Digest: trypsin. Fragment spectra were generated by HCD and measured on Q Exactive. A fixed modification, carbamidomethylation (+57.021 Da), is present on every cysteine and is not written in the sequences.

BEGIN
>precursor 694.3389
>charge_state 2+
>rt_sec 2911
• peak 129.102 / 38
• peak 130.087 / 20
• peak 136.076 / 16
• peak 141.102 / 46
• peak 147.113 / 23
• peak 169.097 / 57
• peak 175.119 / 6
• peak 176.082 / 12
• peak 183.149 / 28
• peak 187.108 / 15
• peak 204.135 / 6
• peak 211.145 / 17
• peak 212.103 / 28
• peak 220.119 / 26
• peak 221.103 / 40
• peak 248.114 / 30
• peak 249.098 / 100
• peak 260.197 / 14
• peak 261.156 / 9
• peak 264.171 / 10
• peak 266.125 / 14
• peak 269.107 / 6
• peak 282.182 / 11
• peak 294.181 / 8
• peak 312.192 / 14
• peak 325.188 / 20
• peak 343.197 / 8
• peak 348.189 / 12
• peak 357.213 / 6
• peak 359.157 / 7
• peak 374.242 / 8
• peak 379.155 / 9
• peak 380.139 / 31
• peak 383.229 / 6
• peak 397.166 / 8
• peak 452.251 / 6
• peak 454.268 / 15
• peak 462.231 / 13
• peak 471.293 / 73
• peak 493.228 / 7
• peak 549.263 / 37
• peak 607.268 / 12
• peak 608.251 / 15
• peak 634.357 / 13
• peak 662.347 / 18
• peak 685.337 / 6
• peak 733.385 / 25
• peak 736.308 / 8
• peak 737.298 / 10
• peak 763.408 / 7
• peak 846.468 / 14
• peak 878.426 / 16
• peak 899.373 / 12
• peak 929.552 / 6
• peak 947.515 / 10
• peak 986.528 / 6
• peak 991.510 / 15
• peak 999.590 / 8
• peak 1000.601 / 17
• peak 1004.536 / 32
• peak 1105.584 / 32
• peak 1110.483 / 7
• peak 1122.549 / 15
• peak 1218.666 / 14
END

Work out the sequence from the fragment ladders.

The 2+ precursor ion, m/z 694.3389, has neutral mass 1386.663 Da.

y series read C-terminus first; origin at water plus a proton (19.018):
y1 147.113: +128.095 = K
y2 260.197: +113.084 = L/I
y3 374.242: +114.045 = N
y4 471.293: +97.051 = P
y5 634.357: +163.064 = Y
y7 878.426: +244.069 = a gap that fits D + E, or M(+15.99) + P (order open)
y8 991.510: +113.084 = L/I
y9 1122.549: +131.039 = M
Gap between the last y ion and the whole peptide (MH+): 265.12 = a gap that fits H + Q (order open)

Beginning at a proton (1.007), read the b ions from the N-terminus:
b2 266.125: +265.118 = a gap that fits H + Q (order open)
b3 397.166: +131.041 = M

Partial sequence: (265.118 Da)ML(244.069 Da)YPNLK. Mass does not tell L from I, so L stands for either.

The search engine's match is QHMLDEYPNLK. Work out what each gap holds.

- QH: calculated 265.117, observed 265.118
- DE: calculated 244.070, observed 244.069
Its calculated mass is 1386.660 Da, and the precursor gives 1386.663.

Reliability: firm, 99%
Fragment matches: 147.113: y1 +K, 260.197: y2 +L, 374.242: y3 +N, 471.293: y4 +P, 634.357: y5 +Y, 878.426: y7 +DE, 991.510: y8 +L, 1122.549: y9 +M, 266.125: b2 +QH, 397.166: b3 +M, 129.102: y1-18, 130.087: y1-17, 357.213: y3-17, 454.268: y4-17, 248.114: b2-18, 249.098: b2-17, 379.155: b3-18, 380.139: b3-17, 493.228: b4-17, 607.268: b5-18, 608.251: b5-17, 736.308: b6-18, 737.298: b6-17, 899.373: b7-18, 685.337: parent-18(2+), 212.103: int. PN, 269.107: int. HM, 325.188: int. PNL, 136.076: Y immonium